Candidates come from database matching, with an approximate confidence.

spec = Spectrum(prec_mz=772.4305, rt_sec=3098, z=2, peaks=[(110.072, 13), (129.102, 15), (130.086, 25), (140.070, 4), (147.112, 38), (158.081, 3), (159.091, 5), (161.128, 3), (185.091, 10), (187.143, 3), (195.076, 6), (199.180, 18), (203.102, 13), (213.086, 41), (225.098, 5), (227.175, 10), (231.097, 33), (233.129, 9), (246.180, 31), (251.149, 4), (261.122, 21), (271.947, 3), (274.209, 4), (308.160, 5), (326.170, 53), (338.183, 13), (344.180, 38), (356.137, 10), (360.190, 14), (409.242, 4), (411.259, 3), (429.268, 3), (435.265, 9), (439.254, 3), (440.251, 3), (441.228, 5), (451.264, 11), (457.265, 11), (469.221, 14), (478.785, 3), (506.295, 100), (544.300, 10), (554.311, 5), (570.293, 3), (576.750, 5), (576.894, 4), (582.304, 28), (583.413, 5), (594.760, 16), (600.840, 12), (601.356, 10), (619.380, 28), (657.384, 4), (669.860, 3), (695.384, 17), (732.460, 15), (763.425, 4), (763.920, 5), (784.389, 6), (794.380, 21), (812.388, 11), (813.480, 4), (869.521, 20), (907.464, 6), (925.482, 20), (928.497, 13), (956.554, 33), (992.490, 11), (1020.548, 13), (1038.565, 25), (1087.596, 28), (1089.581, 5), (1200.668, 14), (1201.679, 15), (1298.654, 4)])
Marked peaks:
y1	147.112
y2	246.180
y3	409.242
y4	506.295
y5	619.380
y6	732.460
y7	869.521
y7^2	435.265
y8	956.554
y8^2	478.785
y9	1087.596
y9^2	544.300
y10	1200.668
y10^2	600.840
y11^2	657.384
b2	231.097
b3	344.180
b4	457.265
b7	812.388
b8	925.482
b9	1038.565
y1-H2O	129.102
y1-NH3	130.086
b2-H2O	213.086
b3-H2O	326.170
b4-H2O	439.254
b5-H2O	570.293
b7-H2O	794.380
b8-H2O	907.464
b9-H2O	1020.548
a2	203.102
a4	429.268
p-H2O^2	763.425
p-NH3^2	763.920
int II-CO	199.180
int SH	225.098
int II	227.175
int PY-CO	233.129
int HI	251.149
int PY	261.122
int SHI	338.183
int MSH	356.137
int PYV	360.190
int SHIL	451.264
int IMSH	469.221
immonium H	110.072
y10 M+1	1201.679
Proposed peptide: ETIIMSHILPYVK [99%]
PTMs: none | Elemental formula: C72H118N16O19S | Error: -1.0 ppm | Intensity explained: 81% | Bond coverage: 11 of 12 | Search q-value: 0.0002 | Observed mass: 1542.846 Da | Order not shown by the fragments: E1-T2

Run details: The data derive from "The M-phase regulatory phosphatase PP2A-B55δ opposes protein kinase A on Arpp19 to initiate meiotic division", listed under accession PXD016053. Species: Xenopus laevis. Digested with trypsin. Spectra from Q Exactive Plus.